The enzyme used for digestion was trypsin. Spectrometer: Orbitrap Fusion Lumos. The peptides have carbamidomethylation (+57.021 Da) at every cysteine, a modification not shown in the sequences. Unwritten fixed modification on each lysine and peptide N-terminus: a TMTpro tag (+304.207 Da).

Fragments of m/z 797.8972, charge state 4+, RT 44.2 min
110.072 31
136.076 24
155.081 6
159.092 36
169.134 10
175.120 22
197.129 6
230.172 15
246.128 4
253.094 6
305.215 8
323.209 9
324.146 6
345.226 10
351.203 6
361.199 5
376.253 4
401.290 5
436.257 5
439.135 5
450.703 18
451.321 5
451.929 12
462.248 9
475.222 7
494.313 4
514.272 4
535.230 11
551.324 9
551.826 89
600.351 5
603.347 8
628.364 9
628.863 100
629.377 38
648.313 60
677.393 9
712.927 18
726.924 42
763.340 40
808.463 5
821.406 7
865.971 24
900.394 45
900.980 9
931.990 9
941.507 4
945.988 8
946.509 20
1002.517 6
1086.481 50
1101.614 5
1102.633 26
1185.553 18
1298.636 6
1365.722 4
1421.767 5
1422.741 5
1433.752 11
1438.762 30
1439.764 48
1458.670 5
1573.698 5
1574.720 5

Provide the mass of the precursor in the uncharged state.
Mass (neutral) 3187.560 Da, computed as (m/z − 1.00728) × 4.

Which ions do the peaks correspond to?
imm(H) at 110.072, imm(Y) at 136.076, internal PG at 155.081, imm(W) at 159.092, internal PV-CO at 169.134, y1 at 175.120, internal PV at 197.129, internal HD at 253.094, intact tag at 305.215, internal WH at 324.146, internal PGPV at 351.203, y2 at 361.199, y7²⁺ at 450.703, y3 at 462.248, internal PVYD at 475.222, b3²⁺ at 494.313, internal PGPVY at 514.272, y8-NH3²⁺ at 535.230, b4²⁺ at 551.826, b5²⁺ at 600.351, b6²⁺ at 628.863, y5 at 648.313, b7²⁺ at 677.393, b8²⁺ at 726.924, y6 at 763.340, b9²⁺ at 808.463, b10²⁺ at 865.971, y7 at 900.394, b11²⁺ at 945.988, b12²⁺ at 1002.517, y8 at 1086.481, b4 at 1102.633, y9 at 1185.553, y10 at 1298.636, y11 at 1458.670, y12 at 1573.698

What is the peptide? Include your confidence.
KYSDPGPVYDCLVWHDGETWR
P(correct): 90%
Alternatives: nothing close

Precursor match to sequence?
The calculated m/z comes out at 797.8993, for an error of -2.7 ppm.

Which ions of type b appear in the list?
b3, b4, b5, b6, b7, b8, b9, b10, b11 and b12.

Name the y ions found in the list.
y1, y2, y3, y5, y6, y7, y8, y9, y10, y11 and y12.

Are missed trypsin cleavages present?
1, located after K1.